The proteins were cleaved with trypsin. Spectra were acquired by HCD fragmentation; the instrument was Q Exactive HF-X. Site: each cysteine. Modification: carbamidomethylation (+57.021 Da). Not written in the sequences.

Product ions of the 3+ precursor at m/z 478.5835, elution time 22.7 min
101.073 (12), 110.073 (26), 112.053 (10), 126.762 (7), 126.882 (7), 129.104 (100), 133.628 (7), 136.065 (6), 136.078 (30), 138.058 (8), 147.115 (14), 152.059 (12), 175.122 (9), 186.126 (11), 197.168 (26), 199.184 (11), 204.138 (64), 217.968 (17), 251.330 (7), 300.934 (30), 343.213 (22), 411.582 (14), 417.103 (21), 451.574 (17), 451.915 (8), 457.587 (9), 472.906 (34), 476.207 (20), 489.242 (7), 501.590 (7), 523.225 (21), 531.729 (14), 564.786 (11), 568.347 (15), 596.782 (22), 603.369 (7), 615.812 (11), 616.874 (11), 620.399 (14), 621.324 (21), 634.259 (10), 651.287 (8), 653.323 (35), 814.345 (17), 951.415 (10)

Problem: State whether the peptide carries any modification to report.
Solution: Yes, specifically oxidation on M9.

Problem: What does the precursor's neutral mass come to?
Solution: Evaluating 3 × (m/z − 1.00728) gives 1432.729 Da.

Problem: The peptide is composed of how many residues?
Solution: Number of residues: 12.

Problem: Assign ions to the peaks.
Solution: Imm-Q (101.073), Imm-H (110.073), y_1-H2O (129.104), Imm-Y (136.078), y_1 (147.115), y_2-H2O (186.126), y_2 (204.138), precursor-NH3+++ (472.906), y_8++ (476.207), y_5 (523.225), y_9-NH3++ (531.729), y_10-CH4SO++ (564.786), y_10++ (596.782), b_5-NH3 (603.369), b_10++ (615.812), b_5 (620.399), y_11-CH4SO++ (621.324), y_6-NH3 (634.259), y_6 (651.287), y_11++ (653.323), y_7 (814.345), y_8 (951.415)

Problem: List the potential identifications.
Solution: KIIQHYQGM[Oxidation]DGK
How sure: confident

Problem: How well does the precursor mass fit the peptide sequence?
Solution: The computed m/z is 478.5784; the error is therefore +10.7 ppm.

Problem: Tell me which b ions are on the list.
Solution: b5 and b10.

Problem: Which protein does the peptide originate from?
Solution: Glutamine--fructose-6-phosphate aminotransferase [isomerizing] (glmS, A0AAW9JYT9, Carnobacterium maltaromaticum), residues 267 to 278.

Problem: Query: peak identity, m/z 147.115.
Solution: You are looking at y_1 at m/z 147.115, which corresponds to the last residue (K), charge 1+.